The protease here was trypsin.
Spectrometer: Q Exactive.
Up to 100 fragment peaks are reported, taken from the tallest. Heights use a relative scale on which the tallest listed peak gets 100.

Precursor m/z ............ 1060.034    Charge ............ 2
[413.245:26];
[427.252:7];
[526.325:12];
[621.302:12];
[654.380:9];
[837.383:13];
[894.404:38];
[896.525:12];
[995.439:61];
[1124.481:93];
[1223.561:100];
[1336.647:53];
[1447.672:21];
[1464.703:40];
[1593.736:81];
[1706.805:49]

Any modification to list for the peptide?
None.

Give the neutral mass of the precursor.
Result 2118.053 Da; calc: (m/z − 1.00728) × 2.

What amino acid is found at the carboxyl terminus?
Arginine, symbol R.

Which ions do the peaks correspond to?
621.302: y5; 837.383: y7 +SE; 894.404: y8 +G; 995.439: y9 +T; 1124.481: y10 +E; 1223.561: y11 +V; 1336.647: y12 +L; 1464.703: y13 +Q; 1593.736: y14 +E; 1706.805: y15 +L; 413.245: b4; 526.325: b5 +L; 896.525: b8 +EQL; 1447.672: y13-NH3

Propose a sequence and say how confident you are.
AVEILEQLVETGSETMDVR
Match confidence: confident, 99%

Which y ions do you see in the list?
y5, y7, y8, y9, y10, y11, y12, y13, y14 and y15.

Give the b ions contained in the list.
b4, b5 and b8.

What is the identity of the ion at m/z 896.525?
Peak m/z 896.525 -> b8: the first 8 residues (AVEILEQL), charge 1+.

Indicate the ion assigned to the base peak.
mz=1223.561; ion=y11; description=the last 11 residues (VETGSETMDVR), charge 1+